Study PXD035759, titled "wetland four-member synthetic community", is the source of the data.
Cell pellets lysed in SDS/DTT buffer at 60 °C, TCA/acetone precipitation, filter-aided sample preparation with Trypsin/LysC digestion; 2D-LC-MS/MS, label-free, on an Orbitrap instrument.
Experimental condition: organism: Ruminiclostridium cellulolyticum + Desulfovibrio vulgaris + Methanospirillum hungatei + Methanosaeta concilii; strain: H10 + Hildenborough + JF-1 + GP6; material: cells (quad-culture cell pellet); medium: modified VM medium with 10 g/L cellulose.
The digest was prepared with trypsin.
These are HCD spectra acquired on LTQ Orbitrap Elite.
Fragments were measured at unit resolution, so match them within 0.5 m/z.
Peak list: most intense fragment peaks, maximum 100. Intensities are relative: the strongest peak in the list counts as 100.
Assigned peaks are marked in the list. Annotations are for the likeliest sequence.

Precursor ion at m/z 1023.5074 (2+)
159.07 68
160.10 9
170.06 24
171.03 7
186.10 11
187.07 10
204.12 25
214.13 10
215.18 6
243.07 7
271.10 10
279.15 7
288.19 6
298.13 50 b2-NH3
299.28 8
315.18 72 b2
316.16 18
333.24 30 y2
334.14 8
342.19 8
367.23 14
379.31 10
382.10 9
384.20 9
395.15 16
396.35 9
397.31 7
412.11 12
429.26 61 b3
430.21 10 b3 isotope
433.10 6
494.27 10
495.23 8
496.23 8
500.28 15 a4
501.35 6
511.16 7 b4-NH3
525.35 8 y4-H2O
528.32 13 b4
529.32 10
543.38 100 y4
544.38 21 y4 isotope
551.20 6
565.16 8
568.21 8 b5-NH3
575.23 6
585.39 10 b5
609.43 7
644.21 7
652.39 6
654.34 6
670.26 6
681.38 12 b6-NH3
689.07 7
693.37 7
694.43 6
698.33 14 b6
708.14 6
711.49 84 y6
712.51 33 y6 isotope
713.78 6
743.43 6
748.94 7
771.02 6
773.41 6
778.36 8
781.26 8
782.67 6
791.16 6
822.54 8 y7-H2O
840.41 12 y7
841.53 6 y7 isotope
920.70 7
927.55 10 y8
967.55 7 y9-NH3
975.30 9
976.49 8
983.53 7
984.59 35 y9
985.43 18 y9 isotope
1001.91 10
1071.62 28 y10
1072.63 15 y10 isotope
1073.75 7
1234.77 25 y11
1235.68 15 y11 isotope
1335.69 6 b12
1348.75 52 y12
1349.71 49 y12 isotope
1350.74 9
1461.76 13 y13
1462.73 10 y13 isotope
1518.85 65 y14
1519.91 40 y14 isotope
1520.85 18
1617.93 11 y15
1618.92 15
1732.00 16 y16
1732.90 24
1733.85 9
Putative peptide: WQNVGINYSGSEPAPIWK
Confidence: confident
Modifications: none
Formula: C95H136N24O27
Calculated monoisotopic mass: 2045.0007 Da
Explained intensity: 61%
Protein: Cellulosome anchoring protein cohesin region (Ccel_1543, B8I269)
Position in protein: 36-53
Neutral mass: 2045.000 Da
Residues whose order the peaks leave open: W1-Q2, P13-A14, P15-I16, W17-K18